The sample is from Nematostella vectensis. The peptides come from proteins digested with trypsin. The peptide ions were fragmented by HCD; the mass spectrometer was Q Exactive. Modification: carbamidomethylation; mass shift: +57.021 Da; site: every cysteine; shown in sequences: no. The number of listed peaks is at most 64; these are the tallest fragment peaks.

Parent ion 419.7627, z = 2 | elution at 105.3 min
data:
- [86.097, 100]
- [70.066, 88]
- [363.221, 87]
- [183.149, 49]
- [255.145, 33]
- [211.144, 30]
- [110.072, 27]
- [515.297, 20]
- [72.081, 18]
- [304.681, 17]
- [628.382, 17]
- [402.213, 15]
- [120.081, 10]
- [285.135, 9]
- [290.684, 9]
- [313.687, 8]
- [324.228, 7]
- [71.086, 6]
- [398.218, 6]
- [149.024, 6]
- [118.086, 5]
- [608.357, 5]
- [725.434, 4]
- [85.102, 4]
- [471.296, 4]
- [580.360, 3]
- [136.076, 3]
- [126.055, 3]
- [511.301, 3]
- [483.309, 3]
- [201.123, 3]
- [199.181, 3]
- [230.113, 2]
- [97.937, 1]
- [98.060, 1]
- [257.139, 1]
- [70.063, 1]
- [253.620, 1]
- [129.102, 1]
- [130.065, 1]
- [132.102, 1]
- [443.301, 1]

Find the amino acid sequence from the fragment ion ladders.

Converting the precursor at m/z 419.7627 (2+) to neutral mass gives 837.511 Da.

y ions in order from the C-terminus, measured from water plus a proton (19.018):
y1 118.086: +99.068 = V
y2 255.145: +137.059 = H
y3 402.213: +147.068 = F
y4 515.297: +113.084 = L/I
y5 628.382: +113.085 = L/I
y6 725.434: +97.052 = P
From the end of the y ladder to the whole peptide (MH+): 113.08 = L/I

The b ladder begins at 1.007 (a proton) and is read from the N-terminus:
b2 211.144: +210.137 = perhaps L/I + P (order unknown)
b3 324.228: +113.084 = L/I

Spectrum assigned to LPLIFHV (calc. 837.511 Da). Telling L from I takes more than these masses.

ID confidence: 99%
Fragment annotation:
  118.09 y1 +V
  255.15 y2 +H
  402.21 y3 +F
  515.30 y4 +I
  628.38 y5 +L
  725.43 y6 +P
  363.22 y6++
  211.14 b2 +LP
  324.23 b3 +L
  183.15 a2
  257.14 int. FH-CO
  285.14 int. FH
  398.22 int. IFH
  471.30 int. PLIF
  511.30 int. LIFH
  608.36 int. PLIFH
  70.07 immonium P
  72.08 immonium V
  86.10 immonium L/I
  110.07 immonium H
  120.08 immonium F